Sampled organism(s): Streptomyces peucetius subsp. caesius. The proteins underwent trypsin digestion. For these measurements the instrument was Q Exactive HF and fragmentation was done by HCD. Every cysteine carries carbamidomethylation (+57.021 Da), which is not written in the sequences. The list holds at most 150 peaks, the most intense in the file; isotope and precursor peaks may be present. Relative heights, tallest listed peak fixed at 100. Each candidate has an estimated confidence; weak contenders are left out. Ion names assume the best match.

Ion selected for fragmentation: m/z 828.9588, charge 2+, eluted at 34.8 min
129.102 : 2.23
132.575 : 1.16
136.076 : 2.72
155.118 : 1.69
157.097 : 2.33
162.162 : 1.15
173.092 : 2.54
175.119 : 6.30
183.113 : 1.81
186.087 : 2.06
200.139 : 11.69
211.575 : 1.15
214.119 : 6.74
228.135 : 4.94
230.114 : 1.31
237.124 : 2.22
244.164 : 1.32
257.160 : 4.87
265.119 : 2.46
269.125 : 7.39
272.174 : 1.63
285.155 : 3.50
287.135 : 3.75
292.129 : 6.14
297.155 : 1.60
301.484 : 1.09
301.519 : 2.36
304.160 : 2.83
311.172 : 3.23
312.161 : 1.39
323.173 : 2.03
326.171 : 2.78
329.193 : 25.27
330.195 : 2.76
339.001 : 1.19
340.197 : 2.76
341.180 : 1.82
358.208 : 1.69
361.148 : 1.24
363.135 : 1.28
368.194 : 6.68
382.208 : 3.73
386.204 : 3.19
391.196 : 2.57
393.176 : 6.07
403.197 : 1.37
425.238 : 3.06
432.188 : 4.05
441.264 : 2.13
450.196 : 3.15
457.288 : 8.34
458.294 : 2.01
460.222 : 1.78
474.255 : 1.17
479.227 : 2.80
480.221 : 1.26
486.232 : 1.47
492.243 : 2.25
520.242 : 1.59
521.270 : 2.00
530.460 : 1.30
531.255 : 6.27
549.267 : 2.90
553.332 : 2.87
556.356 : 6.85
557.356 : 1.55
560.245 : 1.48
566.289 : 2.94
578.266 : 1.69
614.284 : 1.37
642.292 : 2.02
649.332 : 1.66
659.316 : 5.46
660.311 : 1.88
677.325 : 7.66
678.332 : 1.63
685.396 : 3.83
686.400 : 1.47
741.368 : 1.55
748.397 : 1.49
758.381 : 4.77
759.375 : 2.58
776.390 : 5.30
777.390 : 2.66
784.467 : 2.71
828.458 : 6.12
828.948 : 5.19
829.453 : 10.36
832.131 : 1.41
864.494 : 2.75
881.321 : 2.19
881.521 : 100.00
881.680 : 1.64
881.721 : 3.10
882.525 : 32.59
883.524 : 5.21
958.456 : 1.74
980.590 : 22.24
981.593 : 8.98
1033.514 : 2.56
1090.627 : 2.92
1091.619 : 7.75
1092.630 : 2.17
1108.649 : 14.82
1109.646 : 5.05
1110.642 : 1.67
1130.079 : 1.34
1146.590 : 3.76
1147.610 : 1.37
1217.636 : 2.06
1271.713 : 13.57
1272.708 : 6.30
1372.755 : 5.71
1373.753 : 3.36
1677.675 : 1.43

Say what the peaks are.
mz,ion
175.119,y1
329.193,y3
457.288,y4
556.356,y5
685.396,y6
784.467,y7
881.521,y8
441.264,y8++
980.590,y9
1108.649,y10
1271.713,y11
1372.755,y12
157.097,b2
214.119,b3
285.155,b4
386.204,b5
549.267,b6
677.325,b7
776.390,b8
864.494,y8-NH3
1090.627,y10-H2O
1091.619,y10-NH3
368.194,b5-H2O
531.255,b6-H2O
659.316,b7-H2O
758.381,b8-H2O
129.102,a2
257.160,a4
358.208,a5
521.270,a6
649.332,a7
748.397,a8
173.092,int(AT)
186.087,int(GGA)
200.139,int(QV-CO)
228.135,int(QV)
230.114,int(GAT)
237.124,int(TY-CO)
265.119,int(TY)
287.135,int(GGAT)
292.129,int(YQ)
326.171,int(PVE)
391.196,int(YQV)
393.176,int(TYQ)
425.238,int(VPVE)
492.243,int(TYQV)
553.332,int(PVEVK)
136.076,immonium Y
330.195,y3 isotope
458.294,y4 isotope
557.356,y5 isotope
678.332,b7 isotope
686.400,y6 isotope
777.390,b8 isotope
882.525,y8 isotope
883.524,y8 2nd isotope
981.593,y9 isotope
1092.630,y10-NH3 isotope
1109.646,y10 isotope
1110.642,y10 2nd isotope
1272.708,y11 isotope
1373.753,y12 isotope

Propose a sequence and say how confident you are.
{"VGGATYQVPVEVKPGR": "99%"}

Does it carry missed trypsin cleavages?
None were missed.

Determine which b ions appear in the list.
b2, b3, b4, b5, b6, b7 and b8.

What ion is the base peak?
The annotation at m/z 881.521 is y8, which stands for the last 8 residues (PVEVKPGR), charge 1+.

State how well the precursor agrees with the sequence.
Compared with the calculated m/z (828.9570), the error amounts to +2.1 ppm.